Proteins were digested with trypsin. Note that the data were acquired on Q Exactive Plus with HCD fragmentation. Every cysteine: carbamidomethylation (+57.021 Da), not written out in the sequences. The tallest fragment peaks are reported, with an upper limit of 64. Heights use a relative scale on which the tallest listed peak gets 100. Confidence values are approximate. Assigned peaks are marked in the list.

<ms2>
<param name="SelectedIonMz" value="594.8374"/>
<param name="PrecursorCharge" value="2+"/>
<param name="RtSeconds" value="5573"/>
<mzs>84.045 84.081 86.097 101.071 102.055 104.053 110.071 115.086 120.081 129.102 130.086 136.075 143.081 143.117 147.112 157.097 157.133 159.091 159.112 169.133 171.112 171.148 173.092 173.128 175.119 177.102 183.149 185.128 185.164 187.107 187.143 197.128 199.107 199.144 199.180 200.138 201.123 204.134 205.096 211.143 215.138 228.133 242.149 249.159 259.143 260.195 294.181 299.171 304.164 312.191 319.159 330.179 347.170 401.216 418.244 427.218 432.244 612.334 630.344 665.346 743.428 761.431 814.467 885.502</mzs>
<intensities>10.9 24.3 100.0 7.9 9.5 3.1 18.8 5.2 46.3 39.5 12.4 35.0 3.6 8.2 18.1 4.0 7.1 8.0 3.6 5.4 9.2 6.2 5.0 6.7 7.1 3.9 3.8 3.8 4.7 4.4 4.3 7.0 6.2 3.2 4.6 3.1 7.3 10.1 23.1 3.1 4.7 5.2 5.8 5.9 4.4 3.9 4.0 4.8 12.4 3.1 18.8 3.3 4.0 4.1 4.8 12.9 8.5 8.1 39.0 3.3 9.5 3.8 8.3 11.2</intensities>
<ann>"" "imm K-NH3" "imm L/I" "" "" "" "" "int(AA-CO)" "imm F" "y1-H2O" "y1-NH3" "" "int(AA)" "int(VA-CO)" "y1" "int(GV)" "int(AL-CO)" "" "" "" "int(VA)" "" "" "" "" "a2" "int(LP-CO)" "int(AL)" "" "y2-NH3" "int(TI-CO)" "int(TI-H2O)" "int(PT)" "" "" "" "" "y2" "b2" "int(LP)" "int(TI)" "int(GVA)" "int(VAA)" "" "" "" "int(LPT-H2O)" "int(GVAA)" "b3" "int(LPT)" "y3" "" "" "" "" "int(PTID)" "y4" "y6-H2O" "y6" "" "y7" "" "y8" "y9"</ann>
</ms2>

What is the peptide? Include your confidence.
FGVAALPTIDGK (99%)